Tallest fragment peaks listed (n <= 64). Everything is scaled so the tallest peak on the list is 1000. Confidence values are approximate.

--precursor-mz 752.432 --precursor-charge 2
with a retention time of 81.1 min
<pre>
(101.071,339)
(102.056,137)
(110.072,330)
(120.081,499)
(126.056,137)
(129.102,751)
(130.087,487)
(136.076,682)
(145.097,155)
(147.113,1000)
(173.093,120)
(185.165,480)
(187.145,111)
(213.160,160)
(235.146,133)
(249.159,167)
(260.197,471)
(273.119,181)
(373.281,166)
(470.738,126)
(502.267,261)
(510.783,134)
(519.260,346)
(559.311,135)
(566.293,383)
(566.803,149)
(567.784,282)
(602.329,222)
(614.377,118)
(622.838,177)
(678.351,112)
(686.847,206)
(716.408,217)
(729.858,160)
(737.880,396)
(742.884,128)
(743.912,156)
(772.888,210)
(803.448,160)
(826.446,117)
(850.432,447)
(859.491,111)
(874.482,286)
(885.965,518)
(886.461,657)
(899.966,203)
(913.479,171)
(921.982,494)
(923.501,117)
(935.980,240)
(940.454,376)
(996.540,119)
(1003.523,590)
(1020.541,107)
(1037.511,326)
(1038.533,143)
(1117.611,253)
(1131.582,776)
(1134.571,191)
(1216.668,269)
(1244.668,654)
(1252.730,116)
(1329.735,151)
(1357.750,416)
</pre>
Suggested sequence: FERLVASAEQLLK
How sure: 99%
Alternatives: none close
Modified residues: none
Chemical formula: C68H114N18O20
Calculated monoisotopic mass: 1502.8457 Da
Share of listed intensity explained: 46%
Cleavages seen: 9 of 12
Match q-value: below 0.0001
Neutral mass: 1502.849 Da
Identified fragments: 147.113 is y1, 1131.582 is b10, 129.102 is y1-H2O, 1244.668 is b11, 1003.523 is b9, 120.081 is immonium F, 130.087 is y1-NH3, 260.197 is y2, 1357.750 is b12, 566.293 is b10++, 101.071 is immonium Q, 874.482 is b8, 1216.668 is a11, 502.267 is b9++, 716.408 is b6, 622.838 is b11++, 373.281 is y3, 803.448 is b7, 743.912 is parent-NH3++, 102.056 is immonium E, 614.377 is y11++, 859.491 is y8

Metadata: The sample derives from Mus musculus. Brain regions lysed in SDS; MED FASP digestion with LysC then trypsin without cysteine alkylation; LC-MS/MS on Q Exactive HF; MaxQuant analysis with total protein approach quantification. Conditions of this sample: strain: C57BL/10J; extract: SDS lysate, MED FASP LysC and trypsin digest. The protease used was trypsin. For these measurements the instrument was Q Exactive HF and fragmentation was done by HCD.